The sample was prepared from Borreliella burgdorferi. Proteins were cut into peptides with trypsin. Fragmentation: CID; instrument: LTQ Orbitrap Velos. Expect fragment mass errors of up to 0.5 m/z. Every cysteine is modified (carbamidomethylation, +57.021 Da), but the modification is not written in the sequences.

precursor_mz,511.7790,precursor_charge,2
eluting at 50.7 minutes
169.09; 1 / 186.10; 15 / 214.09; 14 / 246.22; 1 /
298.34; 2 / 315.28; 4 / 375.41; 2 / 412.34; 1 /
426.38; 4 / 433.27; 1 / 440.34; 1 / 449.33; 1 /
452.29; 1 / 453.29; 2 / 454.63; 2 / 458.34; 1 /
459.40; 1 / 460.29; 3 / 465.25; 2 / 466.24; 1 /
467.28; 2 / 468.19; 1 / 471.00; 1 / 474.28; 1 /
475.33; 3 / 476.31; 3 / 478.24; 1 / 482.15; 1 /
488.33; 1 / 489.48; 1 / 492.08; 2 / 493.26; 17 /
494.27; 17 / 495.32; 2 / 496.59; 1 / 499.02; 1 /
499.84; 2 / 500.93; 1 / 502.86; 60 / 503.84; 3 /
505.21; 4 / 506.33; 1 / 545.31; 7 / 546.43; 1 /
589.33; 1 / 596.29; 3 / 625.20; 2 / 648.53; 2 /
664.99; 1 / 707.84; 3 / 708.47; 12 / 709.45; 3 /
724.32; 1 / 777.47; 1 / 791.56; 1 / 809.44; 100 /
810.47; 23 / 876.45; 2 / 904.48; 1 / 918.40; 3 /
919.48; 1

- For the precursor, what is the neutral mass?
  With 1.00728 as the proton mass, (m/z − 1.00728) × 2 = 1021.543 Da.

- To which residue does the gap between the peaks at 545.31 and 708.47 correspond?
  gap=163.16; residue=tyrosine (Y); residue mass=163.06

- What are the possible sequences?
  1. NVTYGLEVK (very strong)

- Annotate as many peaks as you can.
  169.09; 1 ? / 186.10; 15 a2 / 214.09; 14 b2 / 246.22; 1 ? /
298.34; 2 ? / 315.28; 4 b3 / 375.41; 2 ? / 412.34; 1 ? /
426.38; 4 ? / 433.27; 1 ? / 440.34; 1 ? / 449.33; 1 ? /
452.29; 1 ? / 453.29; 2 ? / 454.63; 2 ? / 458.34; 1 ? /
459.40; 1 ? / 460.29; 3 b4-H2O / 465.25; 2 ? / 466.24; 1 ? /
467.28; 2 ? / 468.19; 1 ? / 471.00; 1 ? / 474.28; 1 ? /
475.33; 3 ? / 476.31; 3 ? / 478.24; 1 ? / 482.15; 1 ? /
488.33; 1 ? / 489.48; 1 ? / 492.08; 2 ? / 493.26; 17 ? /
494.27; 17 ? / 495.32; 2 ? / 496.59; 1 ? / 499.02; 1 ? /
499.84; 2 ? / 500.93; 1 ? / 502.86; 60 precursor-H2O++ / 503.84; 3 ? /
505.21; 4 ? / 506.33; 1 ? / 545.31; 7 y5 / 546.43; 1 y5 13C /
589.33; 1 ? / 596.29; 3 ? / 625.20; 2 ? / 648.53; 2 ? /
664.99; 1 ? / 707.84; 3 ? / 708.47; 12 y6 / 709.45; 3 y6 13C /
724.32; 1 ? / 777.47; 1 ? / 791.56; 1 ? / 809.44; 100 y7 /
810.47; 23 y7 13C / 876.45; 2 ? / 904.48; 1 ? / 918.40; 3 ? /
919.48; 1 ?

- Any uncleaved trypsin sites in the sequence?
  Zero missed sites.

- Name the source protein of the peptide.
  Glycine betaine, L-proline ABC transporter, ATP-binding protein (BB_0146, O51171), residues 132 to 140.

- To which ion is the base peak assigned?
  The m/z 809.44 peak is y7, meaning the last 7 residues (TYGLEVK), charge 1+.

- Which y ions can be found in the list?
  y5, y6 and y7.